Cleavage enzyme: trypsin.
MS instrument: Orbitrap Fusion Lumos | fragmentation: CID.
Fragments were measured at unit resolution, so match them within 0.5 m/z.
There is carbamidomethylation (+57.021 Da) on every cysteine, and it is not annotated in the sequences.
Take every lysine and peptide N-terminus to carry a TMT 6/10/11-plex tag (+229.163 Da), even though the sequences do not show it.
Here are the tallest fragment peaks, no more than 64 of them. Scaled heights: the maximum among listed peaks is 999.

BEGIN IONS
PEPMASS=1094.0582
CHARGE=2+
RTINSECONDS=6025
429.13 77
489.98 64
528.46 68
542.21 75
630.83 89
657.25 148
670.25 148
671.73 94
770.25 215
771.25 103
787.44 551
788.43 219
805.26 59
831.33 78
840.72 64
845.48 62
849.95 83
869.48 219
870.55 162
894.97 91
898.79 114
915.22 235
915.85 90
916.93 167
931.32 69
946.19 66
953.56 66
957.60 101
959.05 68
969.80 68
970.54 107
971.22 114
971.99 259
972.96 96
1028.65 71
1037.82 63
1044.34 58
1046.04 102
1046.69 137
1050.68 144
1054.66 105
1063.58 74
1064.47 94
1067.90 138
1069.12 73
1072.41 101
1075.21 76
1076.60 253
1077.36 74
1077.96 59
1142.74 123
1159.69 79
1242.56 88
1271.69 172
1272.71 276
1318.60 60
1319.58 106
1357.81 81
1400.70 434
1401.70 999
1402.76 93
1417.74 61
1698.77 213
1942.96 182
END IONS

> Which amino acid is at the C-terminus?
Valine, symbol V.

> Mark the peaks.
787.44  y7+
1318.60  y12+
1417.74  y13+
429.13  b2+
528.46  b3+
657.25  b4+
869.48  b6+
970.54  b7+
1142.74  b9+
1271.69  b10+
1400.70  b11+
953.56  b7-NH3+
788.43  y7+ isotope

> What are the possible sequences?
AQVEIVTDGEEPAEMIQV [very strong]